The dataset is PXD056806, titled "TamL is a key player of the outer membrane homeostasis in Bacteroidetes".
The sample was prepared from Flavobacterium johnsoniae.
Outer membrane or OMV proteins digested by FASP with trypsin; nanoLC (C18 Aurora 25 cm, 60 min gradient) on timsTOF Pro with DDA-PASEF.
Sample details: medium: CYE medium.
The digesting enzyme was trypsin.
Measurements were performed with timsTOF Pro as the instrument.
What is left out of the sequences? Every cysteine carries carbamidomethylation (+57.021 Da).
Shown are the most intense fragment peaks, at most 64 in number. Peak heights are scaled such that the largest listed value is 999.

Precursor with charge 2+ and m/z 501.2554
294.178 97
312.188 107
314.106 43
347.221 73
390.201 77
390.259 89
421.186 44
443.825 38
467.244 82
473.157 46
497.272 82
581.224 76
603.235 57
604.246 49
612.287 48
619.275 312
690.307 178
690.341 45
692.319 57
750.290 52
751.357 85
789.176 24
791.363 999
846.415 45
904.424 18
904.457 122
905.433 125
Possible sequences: {"PITANDTNR": "99%"}
Molecular formula: C40H68N14O16
Calculated monoisotopic mass: 1000.4938 Da
Cleavages seen: 6 of 8
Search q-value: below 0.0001
Neutral mass: 1000.496 Da
Order taken from the database: T7-R9
Matched peaks:
294.178 97 b3-H2O
312.188 107 b3
314.106 43 ?
347.221 73 ?
390.201 77 y3
390.259 89 ?
421.186 44 ?
443.825 38 ?
467.244 82 ?
473.157 46 ?
497.272 82 b5
581.224 76 ?
603.235 57 ?
604.246 49 ?
612.287 48 b6
619.275 312 y5
690.307 178 y6
690.341 45 ?
692.319 57 ?
750.290 52 ?
751.357 85 ?
789.176 24 ?
791.363 999 y7
846.415 45 ?
904.424 18 ?
904.457 122 y8
905.433 125 ?